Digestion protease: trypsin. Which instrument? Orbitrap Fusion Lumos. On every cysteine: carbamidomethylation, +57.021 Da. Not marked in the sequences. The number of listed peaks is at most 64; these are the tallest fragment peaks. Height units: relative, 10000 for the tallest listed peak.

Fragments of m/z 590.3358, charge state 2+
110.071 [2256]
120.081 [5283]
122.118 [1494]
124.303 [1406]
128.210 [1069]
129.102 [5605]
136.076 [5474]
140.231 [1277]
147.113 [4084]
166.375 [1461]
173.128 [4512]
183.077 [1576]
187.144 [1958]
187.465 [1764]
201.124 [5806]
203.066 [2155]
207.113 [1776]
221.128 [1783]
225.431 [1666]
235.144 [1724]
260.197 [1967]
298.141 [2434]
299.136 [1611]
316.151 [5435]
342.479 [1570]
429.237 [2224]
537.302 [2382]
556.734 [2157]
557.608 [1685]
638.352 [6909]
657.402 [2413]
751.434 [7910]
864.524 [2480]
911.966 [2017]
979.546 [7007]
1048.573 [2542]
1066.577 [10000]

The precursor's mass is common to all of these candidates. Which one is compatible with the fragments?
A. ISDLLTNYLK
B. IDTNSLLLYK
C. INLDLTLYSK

A, namely ISDLLTNYLK.

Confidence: high, 99%
Ions assigned: y9 1066.58, y6 751.43, y8 979.55, y5 638.35, b2 201.12, y1-H2O 129.10, immonium Y 136.08, b3 316.15, a2 173.13, y1 147.11, y9-H2O 1048.57, y7 864.52, b3-H2O 298.14, y4 537.30, b4 429.24, internal SD 203.07, y2 260.20